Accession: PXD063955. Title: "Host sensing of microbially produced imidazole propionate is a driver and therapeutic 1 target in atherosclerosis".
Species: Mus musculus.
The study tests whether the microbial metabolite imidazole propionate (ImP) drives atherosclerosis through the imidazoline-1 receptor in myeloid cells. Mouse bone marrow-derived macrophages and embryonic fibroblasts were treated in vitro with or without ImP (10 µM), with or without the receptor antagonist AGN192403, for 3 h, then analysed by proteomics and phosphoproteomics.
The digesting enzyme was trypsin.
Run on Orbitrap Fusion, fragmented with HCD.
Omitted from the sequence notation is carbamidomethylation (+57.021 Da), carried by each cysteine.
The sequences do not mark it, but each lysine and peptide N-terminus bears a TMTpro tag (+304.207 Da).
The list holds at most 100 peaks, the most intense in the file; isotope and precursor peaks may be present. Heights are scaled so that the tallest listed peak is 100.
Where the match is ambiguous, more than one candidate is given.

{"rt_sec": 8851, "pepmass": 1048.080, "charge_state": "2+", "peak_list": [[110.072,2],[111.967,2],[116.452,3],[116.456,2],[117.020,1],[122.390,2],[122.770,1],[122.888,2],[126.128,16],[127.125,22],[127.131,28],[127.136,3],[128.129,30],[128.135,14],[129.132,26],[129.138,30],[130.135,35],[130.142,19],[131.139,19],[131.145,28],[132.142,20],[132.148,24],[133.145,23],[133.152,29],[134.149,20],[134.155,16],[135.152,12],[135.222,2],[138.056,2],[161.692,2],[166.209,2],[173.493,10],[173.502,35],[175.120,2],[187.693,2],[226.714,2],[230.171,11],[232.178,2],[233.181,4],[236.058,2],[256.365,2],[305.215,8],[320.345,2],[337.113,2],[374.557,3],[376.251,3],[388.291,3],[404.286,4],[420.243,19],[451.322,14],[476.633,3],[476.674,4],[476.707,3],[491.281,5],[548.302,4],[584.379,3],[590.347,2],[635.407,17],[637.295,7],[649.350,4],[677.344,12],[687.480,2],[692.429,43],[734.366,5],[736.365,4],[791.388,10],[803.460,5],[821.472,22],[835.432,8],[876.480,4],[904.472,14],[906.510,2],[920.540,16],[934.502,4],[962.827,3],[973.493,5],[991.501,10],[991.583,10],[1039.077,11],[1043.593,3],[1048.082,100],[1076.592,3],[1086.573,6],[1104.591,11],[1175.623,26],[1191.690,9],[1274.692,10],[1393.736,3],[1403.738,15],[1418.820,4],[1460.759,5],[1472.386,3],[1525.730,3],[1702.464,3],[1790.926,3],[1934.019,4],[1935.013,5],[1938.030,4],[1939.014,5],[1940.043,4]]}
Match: DAGEGGLSLAVEGPSK (99%)
PTMs: only the fixed ones | Monoisotopic mass: 2094.1454 Da | Explained intensity: 81% | Protein: Filamin-C (Flnc, Q8VHX6) | Residues: 1887-1902 | Protein's organism: Mus musculus | Observed mass: 2094.145 Da | Residues the ladder does not order: P14-S15
Peak assignments: 451.322 = y1+ +K; 635.407 = y3+ +PS; 692.429 = y4+ +G; 821.472 = y5+ +E; 920.540 = y6+ +V; 991.583 = y7+ +A; 1191.690 = y9+ +SL; 1418.820 = y12+ +GGL; 420.243 = b1+ +D; 491.281 = b2+ +A; 548.302 = b3+ +G; 677.344 = b4+ +E; 734.366 = b5+ +G; 791.388 = b6+ +G; 904.472 = b7+ +L; 991.501 = b8+ +S; 1104.591 = b9+ +L; 1175.623 = b10+ +A; 1274.692 = b11+ +V; 1403.738 = b12+ +E; 1460.759 = b13+ +G; 803.460 = y5-H2O+; 973.493 = b8-H2O+; 1086.573 = b9-H2O+; 649.350 = a4+; 876.480 = a7+; 1076.592 = a9+; 1039.077 = prec-H2O++; 1048.082 = prec++; 305.215 = tag ion; 126.128 = tag reporter; 127.125 = tag reporter; 127.131 = tag reporter; 127.136 = tag reporter; 128.129 = tag reporter; 128.135 = tag reporter; 129.132 = tag reporter; 129.138 = tag reporter; 130.135 = tag reporter; 130.142 = tag reporter; 131.139 = tag reporter; 131.145 = tag reporter; 132.142 = tag reporter; 132.148 = tag reporter; 133.145 = tag reporter; 133.152 = tag reporter; 134.149 = tag reporter; 134.155 = tag reporter; 135.152 = tag reporter